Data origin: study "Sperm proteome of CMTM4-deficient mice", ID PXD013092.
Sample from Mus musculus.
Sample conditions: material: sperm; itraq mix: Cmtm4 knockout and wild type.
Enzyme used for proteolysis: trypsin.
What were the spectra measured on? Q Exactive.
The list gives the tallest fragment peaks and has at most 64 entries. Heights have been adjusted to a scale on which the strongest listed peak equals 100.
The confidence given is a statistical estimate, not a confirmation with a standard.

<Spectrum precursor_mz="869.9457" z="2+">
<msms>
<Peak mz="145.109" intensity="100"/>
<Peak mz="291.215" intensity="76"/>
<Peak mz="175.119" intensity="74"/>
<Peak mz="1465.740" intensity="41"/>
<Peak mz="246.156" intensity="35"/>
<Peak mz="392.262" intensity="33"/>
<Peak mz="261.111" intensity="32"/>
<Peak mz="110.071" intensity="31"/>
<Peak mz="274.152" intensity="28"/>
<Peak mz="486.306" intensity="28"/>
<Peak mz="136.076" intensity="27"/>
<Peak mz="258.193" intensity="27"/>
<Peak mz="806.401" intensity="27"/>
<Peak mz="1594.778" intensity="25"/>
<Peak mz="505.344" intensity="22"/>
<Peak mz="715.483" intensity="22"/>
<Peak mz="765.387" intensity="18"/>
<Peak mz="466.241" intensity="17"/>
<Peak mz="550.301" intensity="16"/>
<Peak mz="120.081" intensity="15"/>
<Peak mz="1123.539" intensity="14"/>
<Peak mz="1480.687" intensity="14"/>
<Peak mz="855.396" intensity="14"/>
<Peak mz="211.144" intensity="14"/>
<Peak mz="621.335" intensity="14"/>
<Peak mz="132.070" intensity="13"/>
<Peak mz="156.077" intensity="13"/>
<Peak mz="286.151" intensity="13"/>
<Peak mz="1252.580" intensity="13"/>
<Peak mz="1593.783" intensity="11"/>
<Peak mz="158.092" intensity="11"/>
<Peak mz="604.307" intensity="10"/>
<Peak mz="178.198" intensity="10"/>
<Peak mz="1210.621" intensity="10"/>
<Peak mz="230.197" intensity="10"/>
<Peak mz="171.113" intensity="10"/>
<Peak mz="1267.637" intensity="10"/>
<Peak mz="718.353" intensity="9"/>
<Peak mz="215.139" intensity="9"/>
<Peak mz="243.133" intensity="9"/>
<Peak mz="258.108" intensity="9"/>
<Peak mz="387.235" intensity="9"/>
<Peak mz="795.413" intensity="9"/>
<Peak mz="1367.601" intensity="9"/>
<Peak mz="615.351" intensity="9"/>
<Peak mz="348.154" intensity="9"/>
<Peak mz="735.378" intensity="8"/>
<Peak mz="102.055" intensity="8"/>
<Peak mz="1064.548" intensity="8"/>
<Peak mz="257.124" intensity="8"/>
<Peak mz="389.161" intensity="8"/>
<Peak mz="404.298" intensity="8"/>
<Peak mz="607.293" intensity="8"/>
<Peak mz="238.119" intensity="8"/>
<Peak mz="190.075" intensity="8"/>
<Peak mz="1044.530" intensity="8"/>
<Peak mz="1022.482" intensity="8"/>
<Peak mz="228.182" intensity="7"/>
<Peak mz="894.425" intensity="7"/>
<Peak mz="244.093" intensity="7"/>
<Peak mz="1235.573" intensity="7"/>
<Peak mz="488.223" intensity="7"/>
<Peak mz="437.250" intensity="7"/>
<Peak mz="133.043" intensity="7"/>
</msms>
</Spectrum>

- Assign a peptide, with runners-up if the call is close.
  {"[+144.1021]-EPTGFTLNNPSYVR": 0.95}

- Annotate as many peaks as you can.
  175.119: y(1), 437.250: y(3), 621.335: y(5), 735.378: y(6), 1210.621: y(10), 1267.637: y(11), 1465.740: y(13), 274.152: b(1), 158.092: y(1)-NH3, 604.307: y(5)-NH3, 718.353: y(6)-NH3, 246.156: a(1), 348.154: internal-PSY, 102.055: Imm-E, 120.081: Imm-F, 136.076: Imm-Y, 145.109: whole tag
Further peaks fit a co-eluting peptide: [+144.1021]-ILDETQEAVEYQR [z=2] - 466.241: y(3), 486.306: b(3), 615.351: b(4), 765.387: y(6), 894.425: y(7), 1044.530: b(8), 1123.539: y(9), 1252.580: y(10), 1367.601: y(11), 1480.687: y(12)